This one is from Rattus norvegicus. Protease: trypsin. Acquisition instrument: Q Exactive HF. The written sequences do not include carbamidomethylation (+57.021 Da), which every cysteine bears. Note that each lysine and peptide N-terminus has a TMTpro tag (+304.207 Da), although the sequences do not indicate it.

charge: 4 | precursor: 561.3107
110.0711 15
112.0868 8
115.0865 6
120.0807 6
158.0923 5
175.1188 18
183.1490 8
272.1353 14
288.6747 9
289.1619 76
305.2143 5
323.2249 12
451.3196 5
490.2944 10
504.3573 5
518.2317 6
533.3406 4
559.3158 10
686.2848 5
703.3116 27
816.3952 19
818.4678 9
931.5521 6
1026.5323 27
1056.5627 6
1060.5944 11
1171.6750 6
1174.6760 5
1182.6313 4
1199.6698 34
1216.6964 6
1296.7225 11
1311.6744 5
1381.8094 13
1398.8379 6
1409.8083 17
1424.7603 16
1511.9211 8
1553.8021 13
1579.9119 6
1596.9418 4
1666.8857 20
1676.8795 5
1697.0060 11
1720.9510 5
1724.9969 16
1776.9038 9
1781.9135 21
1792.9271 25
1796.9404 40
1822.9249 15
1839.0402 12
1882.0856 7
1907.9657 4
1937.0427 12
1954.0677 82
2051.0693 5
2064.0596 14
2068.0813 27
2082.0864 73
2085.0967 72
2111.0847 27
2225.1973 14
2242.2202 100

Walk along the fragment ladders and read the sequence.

The precursor at m/z 561.3107 with charge 4+ has a neutral mass of 2241.214 Da.

y series, C-terminal residue first, counted from water plus a proton (19.018):
y1 175.1188: +156.1010 = R
y2 289.1619: +114.0431 = N
y4 518.2317: +229.0698 = a gap, perhaps D + N
y6 703.3116: +185.0799 = a gap, perhaps A + N, or G + Q
y7 816.3952: +113.0836 = L/I
y9 1026.5323: +210.1371 = a gap, perhaps L/I + P
y10 1182.6313: +156.0990 = R
y11 1311.6744: +129.0431 = E
y12 1424.7603: +113.0859 = L/I
y13 1553.8021: +129.0418 = E
y14 1666.8857: +113.0836 = L/I
y15 1781.9135: +115.0278 = D
Going from the last y ion to the whole peptide (MH+): 460.31 = R with the terminal +304.21

b series, read from the N-terminus, beginning at a proton (1.007):
b? 818.4678: +817.4605 = an unresolved gap
b? 931.5521: +113.0843 = L/I
b? 1060.5944: +129.0423 = E
b? 1216.6964: +156.1020 = R
b? 1596.9418: +380.2454 = an unresolved gap
b? 1724.9969: +128.0551 = Q
b? 1839.0402: +114.0433 = N
b? 1954.0677: +115.0275 = D
What remains between the final b ion and the whole peptide (MH+, less water)? 270.14 = a gap, perhaps N + R

Joining the ladders at b 1596.9418 and y 703.3116: 57.03 = G

What the steps support is RDLELER(210.1371 Da)LGQNDNR; they leave the rest open. Leu and Ile weigh the same, so both are written L.

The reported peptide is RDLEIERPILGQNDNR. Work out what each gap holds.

The gap of 210.1371 is PI, calculated 210.137.
The whole peptide comes to 2241.215 Da, against 2241.214 measured.

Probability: 99%
Matched peaks:
112.0868 immonium R-17
158.0923 y1-17
175.1188 y1
272.1353 y2-17
288.6747 b2^2
289.1619 y2
305.2143 whole tag
518.2317 y4
559.3158 b2-17
686.2848 y6-17
703.3116 y6
816.3952 y7
818.4678 b4
931.5521 b5
1026.5323 y9
1060.5944 b6
1182.6313 y10
1199.6698 b7-17
1216.6964 b7
1296.7225 b8-17
1311.6744 y11
1409.8083 b9-17
1424.7603 y12
1553.8021 y13
1579.9119 b11-17
1596.9418 b11
1666.8857 y14
1697.0060 a12
1724.9969 b12
1781.9135 y15
1839.0402 b13
1937.0427 b14-17
1954.0677 b14
2051.0693 b15-17
2242.2202 p